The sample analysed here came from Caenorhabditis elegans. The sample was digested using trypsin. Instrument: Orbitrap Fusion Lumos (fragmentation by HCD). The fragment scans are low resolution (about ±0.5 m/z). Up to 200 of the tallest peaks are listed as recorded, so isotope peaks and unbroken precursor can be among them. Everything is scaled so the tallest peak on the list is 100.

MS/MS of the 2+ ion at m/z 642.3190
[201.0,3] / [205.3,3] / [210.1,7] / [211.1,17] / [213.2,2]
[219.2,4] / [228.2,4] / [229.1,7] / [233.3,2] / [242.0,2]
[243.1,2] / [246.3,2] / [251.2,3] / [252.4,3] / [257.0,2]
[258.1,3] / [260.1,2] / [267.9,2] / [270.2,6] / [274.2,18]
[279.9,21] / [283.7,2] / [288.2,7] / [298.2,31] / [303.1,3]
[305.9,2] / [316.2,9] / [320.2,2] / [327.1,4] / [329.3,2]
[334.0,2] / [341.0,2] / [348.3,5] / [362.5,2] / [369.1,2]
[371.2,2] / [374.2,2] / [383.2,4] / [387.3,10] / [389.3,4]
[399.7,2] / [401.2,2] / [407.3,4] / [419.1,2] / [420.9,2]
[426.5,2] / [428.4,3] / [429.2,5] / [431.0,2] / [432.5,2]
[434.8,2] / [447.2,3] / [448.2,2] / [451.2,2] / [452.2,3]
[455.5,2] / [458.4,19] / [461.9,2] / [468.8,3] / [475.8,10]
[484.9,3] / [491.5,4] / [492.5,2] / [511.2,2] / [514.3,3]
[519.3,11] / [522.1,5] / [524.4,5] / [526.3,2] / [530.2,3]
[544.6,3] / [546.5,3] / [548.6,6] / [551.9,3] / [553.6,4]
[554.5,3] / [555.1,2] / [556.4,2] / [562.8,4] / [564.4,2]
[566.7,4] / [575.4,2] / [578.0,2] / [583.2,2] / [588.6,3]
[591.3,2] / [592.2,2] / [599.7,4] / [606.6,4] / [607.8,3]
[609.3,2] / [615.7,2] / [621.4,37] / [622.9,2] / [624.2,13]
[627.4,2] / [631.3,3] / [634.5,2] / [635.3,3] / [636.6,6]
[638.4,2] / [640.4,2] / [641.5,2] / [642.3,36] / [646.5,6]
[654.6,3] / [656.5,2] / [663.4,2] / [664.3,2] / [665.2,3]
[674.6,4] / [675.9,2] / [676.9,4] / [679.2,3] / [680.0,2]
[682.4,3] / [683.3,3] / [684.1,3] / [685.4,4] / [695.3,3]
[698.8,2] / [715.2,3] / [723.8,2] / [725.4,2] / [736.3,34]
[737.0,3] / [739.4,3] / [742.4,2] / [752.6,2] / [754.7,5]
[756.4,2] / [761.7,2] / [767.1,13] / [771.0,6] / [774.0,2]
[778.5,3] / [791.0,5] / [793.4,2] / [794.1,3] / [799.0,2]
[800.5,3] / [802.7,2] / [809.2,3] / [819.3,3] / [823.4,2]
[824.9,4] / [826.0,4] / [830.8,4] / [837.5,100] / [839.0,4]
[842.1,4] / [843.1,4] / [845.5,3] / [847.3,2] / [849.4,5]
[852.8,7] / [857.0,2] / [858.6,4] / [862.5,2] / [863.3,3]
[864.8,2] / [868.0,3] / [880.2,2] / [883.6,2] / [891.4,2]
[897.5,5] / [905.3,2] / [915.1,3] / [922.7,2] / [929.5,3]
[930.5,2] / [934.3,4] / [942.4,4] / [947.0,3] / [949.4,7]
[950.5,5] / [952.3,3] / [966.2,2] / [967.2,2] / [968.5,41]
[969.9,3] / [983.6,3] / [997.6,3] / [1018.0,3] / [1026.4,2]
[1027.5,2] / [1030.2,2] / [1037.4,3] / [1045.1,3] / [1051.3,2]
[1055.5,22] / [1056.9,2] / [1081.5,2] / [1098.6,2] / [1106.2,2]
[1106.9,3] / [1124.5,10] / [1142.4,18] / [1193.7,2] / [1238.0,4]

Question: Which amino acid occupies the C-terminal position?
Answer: The residue is arginine (R).

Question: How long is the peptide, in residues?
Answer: Residues: 11.

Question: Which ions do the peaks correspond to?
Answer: y(2)+ +VR at 274.2; y(3)+ +L at 387.3; y(4)+ +A at 458.4; y(5)+ +Y at 621.4; y(6)+ +D at 736.3; y(7)+ +T at 837.5; y(8)+ +M at 968.5; y(9)+ +S at 1055.5; y(10)+ +S at 1142.4; b(2)+ +(+42.01)-VS at 229.1; b(3)+ +S at 316.2; b(4)+ +M at 447.2; y(8)-H2O++ at 475.8; y(9)-H2O++ at 519.3; y(10)-H2O+ at 1124.5; b(2)-H2O+ at 211.1; b(3)-H2O+ at 298.2; b(4)-H2O+ at 429.2; b(5)-H2O+ at 530.2; a(3)+ at 288.2

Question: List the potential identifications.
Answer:
* (+42.01)-VSSMTDYALVR | 0.99

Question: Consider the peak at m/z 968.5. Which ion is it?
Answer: m/z 968.5 is identified as y(8)+, representing the last 8 residues (MTDYALVR), charge 1+.

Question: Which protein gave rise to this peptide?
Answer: Uncharacterized protein (CELE_R13H4.2, A5Z2W3), residues 2 to 12.

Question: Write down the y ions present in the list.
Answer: y2, y3, y4, y5, y6, y7, y8, y9 and y10.